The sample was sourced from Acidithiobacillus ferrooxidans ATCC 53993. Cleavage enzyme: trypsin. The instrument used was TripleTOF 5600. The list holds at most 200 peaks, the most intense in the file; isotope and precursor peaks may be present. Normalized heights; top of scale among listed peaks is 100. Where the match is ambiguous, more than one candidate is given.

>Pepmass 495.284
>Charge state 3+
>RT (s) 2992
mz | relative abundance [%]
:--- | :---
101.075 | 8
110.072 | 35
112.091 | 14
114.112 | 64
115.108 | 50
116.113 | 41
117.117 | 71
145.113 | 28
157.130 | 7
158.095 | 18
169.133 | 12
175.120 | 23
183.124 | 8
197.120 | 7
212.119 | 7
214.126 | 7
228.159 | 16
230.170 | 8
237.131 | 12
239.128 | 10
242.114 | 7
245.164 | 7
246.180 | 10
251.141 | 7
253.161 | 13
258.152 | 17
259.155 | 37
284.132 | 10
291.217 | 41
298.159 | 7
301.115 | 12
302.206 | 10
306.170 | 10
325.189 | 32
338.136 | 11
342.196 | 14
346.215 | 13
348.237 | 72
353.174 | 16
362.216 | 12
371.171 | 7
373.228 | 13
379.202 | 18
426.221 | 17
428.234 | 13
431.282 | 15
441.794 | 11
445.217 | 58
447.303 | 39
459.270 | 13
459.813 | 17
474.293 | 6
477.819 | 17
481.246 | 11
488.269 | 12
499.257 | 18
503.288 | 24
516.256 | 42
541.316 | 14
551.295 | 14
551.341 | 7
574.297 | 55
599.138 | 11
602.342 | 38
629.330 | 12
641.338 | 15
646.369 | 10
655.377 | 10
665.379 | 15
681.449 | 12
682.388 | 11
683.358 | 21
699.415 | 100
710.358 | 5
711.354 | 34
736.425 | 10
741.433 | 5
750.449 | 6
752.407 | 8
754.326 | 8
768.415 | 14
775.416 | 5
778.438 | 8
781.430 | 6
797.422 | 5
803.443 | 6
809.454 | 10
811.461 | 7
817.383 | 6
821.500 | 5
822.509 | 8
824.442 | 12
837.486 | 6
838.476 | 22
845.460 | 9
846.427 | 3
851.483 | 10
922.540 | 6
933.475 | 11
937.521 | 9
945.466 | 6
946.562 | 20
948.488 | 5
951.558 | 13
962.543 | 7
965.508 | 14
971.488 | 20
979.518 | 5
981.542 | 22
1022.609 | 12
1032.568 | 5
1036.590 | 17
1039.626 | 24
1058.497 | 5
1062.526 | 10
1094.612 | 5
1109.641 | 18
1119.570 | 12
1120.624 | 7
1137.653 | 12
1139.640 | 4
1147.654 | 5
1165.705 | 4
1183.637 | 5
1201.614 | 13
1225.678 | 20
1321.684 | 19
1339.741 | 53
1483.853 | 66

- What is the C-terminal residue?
  It is arginine (R).

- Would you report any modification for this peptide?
  Yes, the peptide carries an iTRAQ 4-plex tag on the N-terminus.

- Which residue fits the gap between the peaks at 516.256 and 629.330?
  For a gap of 113.074, the match is leucine or isoleucine (L/I), with residue mass 113.084.

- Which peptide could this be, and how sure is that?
  [+144.1021]-NADALRPVQVTR
How sure: 0.99
Could also be: none in contention

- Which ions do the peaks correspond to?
  y1 (175.120), y4 (503.288), y6 (699.415), y9 (1039.626), y11 (1225.678), b1 (259.155), b3 (445.217), b4 (516.256), b5 (629.330), b8 (981.542), b11++ (655.377), y1-NH3 (158.095), y2-H2O (258.152), y6-NH3 (682.388), y7-NH3 (838.476), y8-NH3 (951.558), y9-NH3 (1022.609), y10-NH3 (1137.653), b6-NH3 (768.415), b11-H2O++ (646.369), p (1483.853), PVQ internal (325.189), reporter ion (114.112), reporter ion (115.108), reporter ion (116.113), reporter ion (117.117)

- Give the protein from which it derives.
  Ribonuclease PH (rph, A0A2W1K0A0), residues 8 to 19.

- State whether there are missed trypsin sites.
  No missed sites.